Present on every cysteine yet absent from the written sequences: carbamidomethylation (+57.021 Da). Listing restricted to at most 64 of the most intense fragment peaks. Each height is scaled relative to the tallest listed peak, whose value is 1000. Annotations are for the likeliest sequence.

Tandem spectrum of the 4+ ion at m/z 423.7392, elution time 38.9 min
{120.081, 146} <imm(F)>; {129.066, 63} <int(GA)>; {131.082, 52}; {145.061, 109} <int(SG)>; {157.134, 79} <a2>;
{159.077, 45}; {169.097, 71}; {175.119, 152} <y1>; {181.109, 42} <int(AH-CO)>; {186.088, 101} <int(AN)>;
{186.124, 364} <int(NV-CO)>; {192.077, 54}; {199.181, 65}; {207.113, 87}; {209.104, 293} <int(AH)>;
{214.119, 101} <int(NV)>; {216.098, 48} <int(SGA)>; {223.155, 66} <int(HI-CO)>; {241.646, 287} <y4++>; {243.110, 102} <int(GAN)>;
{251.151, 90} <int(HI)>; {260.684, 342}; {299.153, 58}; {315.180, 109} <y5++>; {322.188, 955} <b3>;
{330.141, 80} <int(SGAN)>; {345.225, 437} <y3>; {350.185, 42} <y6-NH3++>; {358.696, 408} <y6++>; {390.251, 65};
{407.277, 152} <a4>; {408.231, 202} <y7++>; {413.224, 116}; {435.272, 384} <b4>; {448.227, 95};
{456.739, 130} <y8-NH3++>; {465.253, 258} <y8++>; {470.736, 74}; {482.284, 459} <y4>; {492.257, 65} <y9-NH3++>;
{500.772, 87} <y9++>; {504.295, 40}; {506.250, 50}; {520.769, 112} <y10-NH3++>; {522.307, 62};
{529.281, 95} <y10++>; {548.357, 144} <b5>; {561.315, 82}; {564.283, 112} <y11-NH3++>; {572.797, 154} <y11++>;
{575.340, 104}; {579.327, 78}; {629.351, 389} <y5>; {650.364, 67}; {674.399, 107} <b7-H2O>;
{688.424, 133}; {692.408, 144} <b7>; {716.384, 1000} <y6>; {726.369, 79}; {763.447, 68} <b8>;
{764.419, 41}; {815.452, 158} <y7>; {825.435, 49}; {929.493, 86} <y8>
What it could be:
* LAHILSGANVSFHGLR	99%
Formula: C76H122N24O20; Precursor mass error: +0.6 ppm; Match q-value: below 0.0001; From protein: L-threonine dehydratase (ilvA, A0A6L9JRY6); Position in protein: 310-325; Precursor neutral mass: 1690.928 Da; Residues whose order the peaks leave open: L1-H3, G14-L15

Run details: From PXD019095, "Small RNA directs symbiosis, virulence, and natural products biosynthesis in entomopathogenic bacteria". The sample analysed here came from Photorhabdus laumondii. The proteins underwent trypsin digestion. Instrument | Q Exactive.